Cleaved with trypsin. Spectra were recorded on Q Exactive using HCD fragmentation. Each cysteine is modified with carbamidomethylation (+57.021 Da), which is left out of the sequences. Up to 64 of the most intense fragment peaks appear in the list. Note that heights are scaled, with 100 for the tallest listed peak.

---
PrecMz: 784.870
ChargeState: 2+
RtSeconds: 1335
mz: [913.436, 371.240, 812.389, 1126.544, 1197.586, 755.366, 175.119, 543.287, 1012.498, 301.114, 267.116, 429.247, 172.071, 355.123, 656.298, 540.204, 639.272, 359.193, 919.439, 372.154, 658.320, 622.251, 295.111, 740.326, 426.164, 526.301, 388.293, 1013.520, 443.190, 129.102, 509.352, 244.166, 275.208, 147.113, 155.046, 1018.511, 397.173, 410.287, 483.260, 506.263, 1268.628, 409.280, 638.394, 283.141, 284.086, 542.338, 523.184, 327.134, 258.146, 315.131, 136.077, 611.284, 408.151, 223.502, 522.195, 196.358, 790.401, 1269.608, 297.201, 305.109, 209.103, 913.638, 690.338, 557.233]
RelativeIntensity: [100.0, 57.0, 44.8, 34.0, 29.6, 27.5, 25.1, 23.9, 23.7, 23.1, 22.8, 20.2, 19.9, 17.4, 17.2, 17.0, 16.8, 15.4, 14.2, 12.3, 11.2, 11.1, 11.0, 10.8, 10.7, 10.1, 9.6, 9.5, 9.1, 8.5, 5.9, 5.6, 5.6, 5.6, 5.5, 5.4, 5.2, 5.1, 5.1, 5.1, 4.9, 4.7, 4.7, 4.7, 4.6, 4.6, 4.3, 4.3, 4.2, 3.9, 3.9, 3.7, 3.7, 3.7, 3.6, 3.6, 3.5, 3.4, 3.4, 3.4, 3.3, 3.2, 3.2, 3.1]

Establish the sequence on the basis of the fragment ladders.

The precursor sits at m/z 784.870 with charge 2+, so the neutral mass is 1567.725 Da.

Start at 19.018 (water plus a proton) and follow the y series from the C-terminus:
y1 175.119: +156.101 = R
y3 371.240: +196.121 = a gap that could be P + V
y5 543.287: +172.047 = a gap that could be D + G
y6 658.320: +115.033 = a mass that would fit D
y7 755.366: +97.046 = P
y8 812.389: +57.023 = G
y9 913.436: +101.047 = T
y10 1012.498: +99.062 = V
y11 1126.544: +114.046 = N
y12 1197.586: +71.042 = A
y13 1268.628: +71.042 = A
From the last y ion up to MH+: 300.10 = a gap that could be H + Y, or N + W

Start at 1.007 (a proton) and follow the b series from the N-terminus:
b2 172.071: +171.064 = a gap that could be G + N
b3 301.114: +129.043 = E
b4 372.154: +71.040 = A
b5 443.190: +71.036 = A
b6 557.233: +114.043 = N
b7 656.298: +99.065 = V

These singly charged ions give only part of the sequence: [gap 171.064]EAANVTGP[gap 115.033][gap 172.047][gap 196.121]R.

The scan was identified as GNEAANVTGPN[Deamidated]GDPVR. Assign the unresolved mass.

GN weighs 171.064, for the gap of 171.064.
N[Deamidated] weighs 115.027, for the gap of 115.033.
GD weighs 172.048, for the gap of 172.047.
PV weighs 196.121, for the gap of 196.121.
Total: 1567.723 Da calculated, 1567.725 Da from the precursor.

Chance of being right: 0.99
Peak assignments:
- 155.05: b2-NH3
- 172.07: b2
- 175.12: y1
- 258.15: internal VTG
- 284.09: b3-NH3
- 301.11: b3
- 315.13: internal NEA
- 355.12: b4-NH3
- 371.24: y3
- 372.15: b4
- 426.16: b5-NH3
- 443.19: b5
- 540.20: b6-NH3
- 543.29: y5
- 557.23: b6
- 639.27: b7-NH3
- 656.30: b7
- 658.32: y6
- 690.34: y14-H2O^2
- 740.33: b8-NH3
- 755.37: y7
- 812.39: y8
- 913.44: y9
- 1012.50: y10
- 1126.54: y11
- 1197.59: y12
- 1268.63: y13